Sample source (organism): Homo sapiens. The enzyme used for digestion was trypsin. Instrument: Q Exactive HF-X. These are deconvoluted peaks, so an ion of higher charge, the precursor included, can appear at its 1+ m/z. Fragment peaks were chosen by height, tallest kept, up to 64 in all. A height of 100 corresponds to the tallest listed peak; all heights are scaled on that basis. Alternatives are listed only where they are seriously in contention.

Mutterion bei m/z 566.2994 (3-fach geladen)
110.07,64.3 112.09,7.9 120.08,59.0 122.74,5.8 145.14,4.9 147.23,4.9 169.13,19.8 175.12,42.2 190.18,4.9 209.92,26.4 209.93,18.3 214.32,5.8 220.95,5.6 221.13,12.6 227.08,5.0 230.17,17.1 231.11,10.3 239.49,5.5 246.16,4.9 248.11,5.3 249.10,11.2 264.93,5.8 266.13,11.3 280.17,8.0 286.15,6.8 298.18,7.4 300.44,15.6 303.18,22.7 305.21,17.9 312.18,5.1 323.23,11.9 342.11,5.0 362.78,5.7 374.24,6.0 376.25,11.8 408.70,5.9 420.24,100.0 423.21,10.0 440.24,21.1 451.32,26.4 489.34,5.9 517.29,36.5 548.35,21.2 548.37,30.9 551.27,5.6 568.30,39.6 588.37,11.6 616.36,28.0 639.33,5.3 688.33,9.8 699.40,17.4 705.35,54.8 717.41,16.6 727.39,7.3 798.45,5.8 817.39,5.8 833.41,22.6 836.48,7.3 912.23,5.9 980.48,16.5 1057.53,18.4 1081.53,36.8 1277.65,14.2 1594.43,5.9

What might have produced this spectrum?
[+304.2071]-DPVTFQHQHQR
Estimated probability: 99%

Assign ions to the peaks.
imm H = 110.07 | imm R-NH3 = 112.09 | imm F = 120.08 | y1 = 175.12 | int. QH = 266.13 | int. PVT-H2O = 280.17 | y2-NH3 = 286.15 | int. PVT = 298.18 | y2 = 303.18 | cleaved tag = 305.21 | y6-NH3++ = 408.70 | b1 = 420.24 | y3-NH3 = 423.21 | y3 = 440.24 | b2 = 517.29 | y4-NH3 = 551.27 | y4 = 568.30 | a3 = 588.37 | b3 = 616.36 | y10++ = 639.33 | y5-NH3 = 688.33 | b4-H2O = 699.40 | y5 = 705.35 | b4 = 717.41 | y6 = 833.41 | y7 = 980.48 | y8 = 1081.53 | y10 = 1277.65